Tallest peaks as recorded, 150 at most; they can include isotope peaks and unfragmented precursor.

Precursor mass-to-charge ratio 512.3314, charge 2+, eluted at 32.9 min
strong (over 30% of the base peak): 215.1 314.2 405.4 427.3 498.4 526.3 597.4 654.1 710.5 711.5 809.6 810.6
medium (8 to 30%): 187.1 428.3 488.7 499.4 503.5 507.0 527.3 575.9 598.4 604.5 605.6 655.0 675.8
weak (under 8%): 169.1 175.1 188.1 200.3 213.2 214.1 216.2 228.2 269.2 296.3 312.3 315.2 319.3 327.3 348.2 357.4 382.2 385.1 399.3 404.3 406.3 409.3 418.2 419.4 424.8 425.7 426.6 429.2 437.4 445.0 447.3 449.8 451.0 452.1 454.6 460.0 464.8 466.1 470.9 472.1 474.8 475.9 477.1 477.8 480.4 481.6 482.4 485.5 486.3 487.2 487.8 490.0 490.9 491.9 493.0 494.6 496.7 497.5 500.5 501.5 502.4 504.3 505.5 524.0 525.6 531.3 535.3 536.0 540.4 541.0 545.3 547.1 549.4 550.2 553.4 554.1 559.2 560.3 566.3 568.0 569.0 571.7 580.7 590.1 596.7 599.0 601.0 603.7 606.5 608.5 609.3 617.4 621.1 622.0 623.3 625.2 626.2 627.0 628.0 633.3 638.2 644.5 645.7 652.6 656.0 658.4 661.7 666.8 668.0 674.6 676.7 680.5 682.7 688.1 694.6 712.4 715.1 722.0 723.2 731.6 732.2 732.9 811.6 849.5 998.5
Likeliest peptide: DVVIVPILR (confidence 99%)
Modified residues: none; Formula: C48H86N12O12; Calculated monoisotopic mass: 1022.6488 Da; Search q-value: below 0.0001; Protein's organism: Eubacterium limosum; Precursor neutral mass: 1022.648 Da; Stretches of unproven order: D1-V2, P6-L8
Fragment annotation:
710.5 → y6
597.4 → y5
498.4 → y4
405.4 → y7 2+
809.6 → y7
427.3 → b4
314.2 → b3
526.3 → b5
711.5 → y6 isotope
215.1 → b2
810.6 → y7 isotope
598.4 → y5 isotope
187.1 → a2
499.4 → y4 isotope
527.3 → b5 isotope
503.5 → precursor-H2O 2+
428.3 → b4 isotope
399.3 → a4
849.5 → b8

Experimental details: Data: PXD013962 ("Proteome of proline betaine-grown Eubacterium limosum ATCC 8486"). The biological source of the sample is Eubacterium limosum. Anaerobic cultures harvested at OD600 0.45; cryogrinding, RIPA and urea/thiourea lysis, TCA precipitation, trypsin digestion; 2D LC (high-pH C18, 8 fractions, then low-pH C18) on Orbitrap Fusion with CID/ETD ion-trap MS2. Recorded for this sample: strain: ATCC 8486; material: cells; medium: defined medium with 50 mM proline betaine; treatment: growth substrate proline betaine. The peptides come from proteins digested with trypsin. The peptides were measured on Orbitrap Fusion. Low-resolution MS/MS; allow 0.5 m/z on fragment masses.